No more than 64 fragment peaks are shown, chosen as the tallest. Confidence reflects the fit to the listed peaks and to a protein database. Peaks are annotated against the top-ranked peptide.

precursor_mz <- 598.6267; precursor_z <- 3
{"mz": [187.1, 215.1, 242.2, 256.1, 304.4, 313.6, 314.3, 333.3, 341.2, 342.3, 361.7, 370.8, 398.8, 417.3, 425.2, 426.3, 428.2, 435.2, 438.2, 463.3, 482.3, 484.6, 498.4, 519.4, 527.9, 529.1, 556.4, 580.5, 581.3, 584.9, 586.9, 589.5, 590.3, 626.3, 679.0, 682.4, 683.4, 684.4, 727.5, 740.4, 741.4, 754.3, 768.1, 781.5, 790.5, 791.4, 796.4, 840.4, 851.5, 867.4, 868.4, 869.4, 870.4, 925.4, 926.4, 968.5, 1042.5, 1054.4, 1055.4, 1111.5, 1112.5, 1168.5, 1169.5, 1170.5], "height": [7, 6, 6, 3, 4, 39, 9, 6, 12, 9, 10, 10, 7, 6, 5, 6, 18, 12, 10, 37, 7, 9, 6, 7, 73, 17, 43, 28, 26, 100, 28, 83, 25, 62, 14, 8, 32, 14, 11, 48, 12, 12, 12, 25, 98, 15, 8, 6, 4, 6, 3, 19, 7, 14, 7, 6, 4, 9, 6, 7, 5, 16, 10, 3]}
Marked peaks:
y2 +GR[Label:13C(6)15N(4)] 242.2
y3 +V 341.2
y4 +S 428.2
y6 +PT 626.3
y6++ 313.6
y7 +G 683.4
y8 +G 740.4
y8++ 370.8
y9 +E 869.4
y9++ 435.2
y13++ 679.0
y15++ +GR[Label:13C(6)15N(4)] 790.5
y16++ +V 840.4
b2 +DV 215.1
b4 +GR[Label:13C(6)15N(4)] 438.2
b7++ +PNF 398.8
b8 +E 925.4
b8++ 463.3
b9 +E 1054.4
b9++ 527.9
b10 +G 1111.5
b10++ 556.4
b11 +G 1168.5
b11++ 584.9
b14++ +PTS 727.5
y8-H2O++ 361.7
y9-H2O 851.5
y9-H2O++ 426.3
y15-H2O++ 781.5
b15-H2O++ 768.1
a2 187.1
b7 or b16-H2O++ 796.4
y7 M+1 684.4
y8 M+1 741.4
y9 M+1 870.4
b8 M+1 926.4
b9 M+1 1055.4
b10 M+1 1112.5
b11 M+1 1169.5
Peptide matches:
* DVGR[Label:13C(6)15N(4)]PNFEEGGPTSVGR[Label:13C(6)15N(4)] [99%]
Modifications: a heavy SILAC label on R4 and a heavy SILAC label on R17 | Precursor mass error: -1.4 ppm | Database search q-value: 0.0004 | Protein: GRB10-interacting GYF protein 2 (GIGYF2, Q6Y7W6) | Protein positions: 176-192 | Taxon: Homo sapiens | Neutral mass: 1792.858 Da | Residues whose order the peaks leave open: G3-R4, P5-F7, P12-T13, G16-R17

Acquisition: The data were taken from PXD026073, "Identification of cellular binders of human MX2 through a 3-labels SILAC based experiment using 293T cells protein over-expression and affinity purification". The sample was obtained from Homo sapiens. The sample: strain: 293T; material: cell lysate; extract: streptavidin affinity purification. Cleavage enzyme: trypsin. Acquisition instrument: LTQ Orbitrap Velos. The fragment scans are low resolution (about ±0.5 m/z).